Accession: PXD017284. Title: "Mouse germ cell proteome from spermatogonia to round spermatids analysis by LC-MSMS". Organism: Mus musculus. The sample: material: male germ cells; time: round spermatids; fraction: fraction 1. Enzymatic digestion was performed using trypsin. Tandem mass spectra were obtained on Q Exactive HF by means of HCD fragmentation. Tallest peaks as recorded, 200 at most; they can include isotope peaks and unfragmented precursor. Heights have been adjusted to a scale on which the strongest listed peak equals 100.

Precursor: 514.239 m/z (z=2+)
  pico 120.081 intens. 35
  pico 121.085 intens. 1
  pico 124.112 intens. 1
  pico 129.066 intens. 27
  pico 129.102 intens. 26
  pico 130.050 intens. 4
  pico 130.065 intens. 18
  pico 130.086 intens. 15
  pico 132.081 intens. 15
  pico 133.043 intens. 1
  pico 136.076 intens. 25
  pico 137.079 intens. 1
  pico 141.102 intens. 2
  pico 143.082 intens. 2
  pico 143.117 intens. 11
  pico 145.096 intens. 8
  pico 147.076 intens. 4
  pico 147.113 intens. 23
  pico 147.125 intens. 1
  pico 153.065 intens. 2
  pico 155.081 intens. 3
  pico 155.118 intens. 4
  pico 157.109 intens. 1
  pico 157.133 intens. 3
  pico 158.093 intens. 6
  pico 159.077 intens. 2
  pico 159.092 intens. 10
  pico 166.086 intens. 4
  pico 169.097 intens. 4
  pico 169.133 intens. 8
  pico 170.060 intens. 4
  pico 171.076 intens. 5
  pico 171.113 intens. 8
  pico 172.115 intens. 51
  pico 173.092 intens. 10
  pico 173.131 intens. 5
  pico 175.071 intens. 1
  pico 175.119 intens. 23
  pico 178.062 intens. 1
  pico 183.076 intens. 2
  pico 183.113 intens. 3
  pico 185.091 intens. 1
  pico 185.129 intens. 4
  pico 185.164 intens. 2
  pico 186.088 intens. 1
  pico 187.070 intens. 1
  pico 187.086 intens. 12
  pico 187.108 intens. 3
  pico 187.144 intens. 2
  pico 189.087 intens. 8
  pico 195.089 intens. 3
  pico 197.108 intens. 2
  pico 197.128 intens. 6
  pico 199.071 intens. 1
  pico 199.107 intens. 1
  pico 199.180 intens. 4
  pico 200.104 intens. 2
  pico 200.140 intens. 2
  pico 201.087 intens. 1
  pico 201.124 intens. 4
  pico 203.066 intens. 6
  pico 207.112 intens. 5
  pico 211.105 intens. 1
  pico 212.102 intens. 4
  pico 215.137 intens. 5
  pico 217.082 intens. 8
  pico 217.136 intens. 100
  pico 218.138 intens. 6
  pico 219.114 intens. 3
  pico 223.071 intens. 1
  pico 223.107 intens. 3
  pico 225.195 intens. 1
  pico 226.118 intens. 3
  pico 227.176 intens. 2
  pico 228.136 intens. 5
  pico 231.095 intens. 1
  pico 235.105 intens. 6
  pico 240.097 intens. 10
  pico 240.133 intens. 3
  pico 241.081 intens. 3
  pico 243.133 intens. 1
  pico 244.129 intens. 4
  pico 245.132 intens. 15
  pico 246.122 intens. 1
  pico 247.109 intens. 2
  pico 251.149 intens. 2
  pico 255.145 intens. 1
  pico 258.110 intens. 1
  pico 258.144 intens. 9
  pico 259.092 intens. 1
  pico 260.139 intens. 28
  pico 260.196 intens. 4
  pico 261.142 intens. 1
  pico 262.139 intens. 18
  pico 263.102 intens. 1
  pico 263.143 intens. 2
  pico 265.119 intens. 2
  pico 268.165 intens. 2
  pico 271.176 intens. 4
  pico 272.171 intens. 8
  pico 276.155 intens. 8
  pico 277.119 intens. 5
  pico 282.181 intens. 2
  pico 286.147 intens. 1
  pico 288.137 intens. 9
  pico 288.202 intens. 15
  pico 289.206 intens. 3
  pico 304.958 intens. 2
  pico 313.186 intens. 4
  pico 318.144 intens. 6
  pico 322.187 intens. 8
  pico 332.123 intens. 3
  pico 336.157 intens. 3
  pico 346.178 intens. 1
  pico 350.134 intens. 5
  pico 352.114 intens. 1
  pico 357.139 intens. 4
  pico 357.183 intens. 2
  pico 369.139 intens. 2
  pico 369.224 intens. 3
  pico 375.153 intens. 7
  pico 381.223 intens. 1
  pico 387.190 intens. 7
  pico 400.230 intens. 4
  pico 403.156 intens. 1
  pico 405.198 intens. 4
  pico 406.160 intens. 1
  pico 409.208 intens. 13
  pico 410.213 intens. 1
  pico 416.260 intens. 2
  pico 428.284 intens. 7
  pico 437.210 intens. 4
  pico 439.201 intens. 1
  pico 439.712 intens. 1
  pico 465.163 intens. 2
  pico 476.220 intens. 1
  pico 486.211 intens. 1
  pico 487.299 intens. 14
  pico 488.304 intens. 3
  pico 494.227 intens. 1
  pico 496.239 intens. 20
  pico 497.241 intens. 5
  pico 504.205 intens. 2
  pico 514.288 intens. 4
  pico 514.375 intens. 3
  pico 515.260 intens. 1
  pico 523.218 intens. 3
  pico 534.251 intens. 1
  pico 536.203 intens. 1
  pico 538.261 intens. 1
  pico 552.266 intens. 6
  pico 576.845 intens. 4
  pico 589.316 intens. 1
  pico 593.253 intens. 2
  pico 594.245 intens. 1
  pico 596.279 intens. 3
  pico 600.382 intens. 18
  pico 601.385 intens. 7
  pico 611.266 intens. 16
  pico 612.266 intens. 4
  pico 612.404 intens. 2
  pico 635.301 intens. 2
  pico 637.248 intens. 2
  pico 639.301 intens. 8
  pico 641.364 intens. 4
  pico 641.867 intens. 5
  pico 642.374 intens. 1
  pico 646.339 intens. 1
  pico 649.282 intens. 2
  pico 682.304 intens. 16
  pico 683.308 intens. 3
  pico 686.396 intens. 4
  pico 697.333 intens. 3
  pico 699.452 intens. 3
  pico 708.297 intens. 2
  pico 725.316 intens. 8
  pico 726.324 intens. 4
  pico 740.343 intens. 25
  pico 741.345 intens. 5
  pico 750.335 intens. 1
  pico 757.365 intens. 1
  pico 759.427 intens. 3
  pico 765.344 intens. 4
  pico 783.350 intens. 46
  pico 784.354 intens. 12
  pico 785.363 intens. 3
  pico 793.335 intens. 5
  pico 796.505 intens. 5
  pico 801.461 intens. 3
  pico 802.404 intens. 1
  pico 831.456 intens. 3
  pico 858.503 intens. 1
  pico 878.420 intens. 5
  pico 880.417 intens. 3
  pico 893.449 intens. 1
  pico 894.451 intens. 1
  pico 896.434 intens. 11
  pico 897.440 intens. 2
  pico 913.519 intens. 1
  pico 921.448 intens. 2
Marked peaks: 147.113 y1 | 262.139 y2 | 409.208 y3 | 496.239 y4 | 611.266 y5 | 682.304 y6 | 783.350 y7 | 896.434 y8 | 245.132 b2 | 346.178 b3 | 129.102 y1-H2O | 130.086 y1-NH3 | 244.129 y2-H2O | 593.253 y5-H2O | 594.245 y5-NH3 | 765.344 y7-H2O | 878.420 y8-H2O | 439.712 y8-H2O 2+ | 217.136 a2 | 332.123 internal DSF-H2O | 350.134 internal DSF | 375.153 internal TADS | 465.163 internal DSFD | 120.081 Imm-F | 121.085 Imm-F iso1 | 218.138 a2 iso1 | 263.143 y2 iso1 | 410.213 y3 iso1 | 497.241 y4 iso1 | 612.266 y5 iso1 | 683.308 y6 iso1 | 784.354 y7 iso1 | 785.363 y7 iso2 | 897.440 y8 iso1
Proposed peptide: MLTADSFDK, 99%
Modifications: none
Calculated monoisotopic mass: 1026.4692 Da
Intensity explained: 35%
Bonds covered: 8 of 8
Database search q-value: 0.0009
Source protein: tRNA (guanine(37)-N(1))-methyltransferase (Trmt5, Q9D0C4)
Residues: 138-146
Neutral mass: 1026.463 Da
Order taken from the database: none